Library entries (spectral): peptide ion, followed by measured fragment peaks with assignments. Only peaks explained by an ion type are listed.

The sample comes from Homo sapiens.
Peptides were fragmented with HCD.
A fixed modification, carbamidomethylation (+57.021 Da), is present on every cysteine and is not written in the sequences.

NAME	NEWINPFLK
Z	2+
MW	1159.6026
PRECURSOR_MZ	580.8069
m/z          intensity    Ion
120.081      31.4         immonium F
129.102      16.8         y1-18
130.086      13.1         y1-17
147.113      17.7         y1
159.092      53.2         immonium W
216.098      70.5         a2
226.082      69.2         b2-18
228.135      5.3          internal IN
244.093      64.3         b2
260.197      12.1         y2
358.213      12.8         internal PFL
359.172      9.4          internal NPF
413.146      5.8          b3-17
430.172      71.3         b3
472.258      6.0          internal INPF
504.319      69.6         y4
618.361      62.6         y5
731.445      83.3         y6
917.526      100.0        y7
Conf.: very strong, 99%